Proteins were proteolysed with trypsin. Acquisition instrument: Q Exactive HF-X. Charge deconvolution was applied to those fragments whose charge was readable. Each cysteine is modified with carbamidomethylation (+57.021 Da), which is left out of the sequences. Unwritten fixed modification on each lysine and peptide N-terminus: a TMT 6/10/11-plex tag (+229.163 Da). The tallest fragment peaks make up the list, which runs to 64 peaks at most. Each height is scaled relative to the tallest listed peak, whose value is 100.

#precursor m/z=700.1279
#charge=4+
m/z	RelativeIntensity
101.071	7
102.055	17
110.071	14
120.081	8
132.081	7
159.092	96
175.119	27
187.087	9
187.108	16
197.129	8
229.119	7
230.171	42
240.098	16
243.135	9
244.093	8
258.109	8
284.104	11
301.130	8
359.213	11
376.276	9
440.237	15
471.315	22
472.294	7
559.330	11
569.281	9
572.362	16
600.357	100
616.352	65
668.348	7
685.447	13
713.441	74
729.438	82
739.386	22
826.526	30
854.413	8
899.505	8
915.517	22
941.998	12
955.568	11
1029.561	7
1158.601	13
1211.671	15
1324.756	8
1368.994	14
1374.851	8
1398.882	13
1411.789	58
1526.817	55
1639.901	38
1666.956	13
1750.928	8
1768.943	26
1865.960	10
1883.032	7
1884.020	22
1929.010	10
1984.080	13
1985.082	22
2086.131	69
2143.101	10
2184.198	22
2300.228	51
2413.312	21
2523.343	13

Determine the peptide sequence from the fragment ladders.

The precursor is at m/z 700.1279, its charge is 4+, and its neutral mass is 2796.482 Da.

We read the y series from the C-terminus, starting from water plus a proton (19.018):
y1 175.119: +156.101 = R
y3 440.237: +265.118 = possibly H + Q
y4 569.281: +129.044 = E
y5 668.348: +99.067 = V
y6 739.386: +71.038 = A
y7 854.413: +115.027 = D
y8 1211.671: +357.258 = K(+229.16)
y9 1324.756: +113.085 = L/I
y10 1411.789: +87.033 = S
y11 1526.817: +115.028 = D
y12 1639.901: +113.084 = L/I
y13 1768.943: +129.042 = E
From the end of the y ladder to the whole peptide (MH+): 1028.55 = a gap of unknown composition

Stepping through the b ions from the N-terminus, beginning from a proton (1.007):
b1 359.213: +358.206 = E with the terminal +229.16
b2 472.294: +113.081 = L/I
b3 559.330: +87.036 = S
b4 616.352: +57.022 = G
b5 729.438: +113.086 = L/I
b6 915.517: +186.079 = W
b7 1029.561: +114.044 = N
b8 1158.601: +129.040 = E

So far the sequence reads ELSGLWNELDSLKDAVE<265.118>R, with masses in place of the unread parts. Leu and Ile weigh the same, so both are written L.

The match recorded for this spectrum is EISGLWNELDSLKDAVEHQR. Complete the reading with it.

Gap 265.118 -> HQ (265.117)
The peptide's calculated mass is 2796.481 Da.

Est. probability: 99%
Peak identities: Imm-W (159.092); b5 (729.438); b4 (616.352); y10 (1411.789); y11 (1526.817); cleaved tag (230.171); y12 (1639.901); y1 (175.119); y13 (1768.943); b6 (915.517); y6 (739.386); Imm-E (102.055); y3 (440.237); y8 (1211.671); Imm-H (110.071); b8 (1158.601); y14++ (941.998); b3 (559.330); b1 (359.213); y14-NH3 (1865.960); y4 (569.281); internal EL (243.135); y9 (1324.756); internal WN (301.130); y13-H2O (1750.928); y7 (854.413); internal NE (244.093); internal LD (229.119); Imm-Q (101.071); b2 (472.294); y5 (668.348); b7 (1029.561)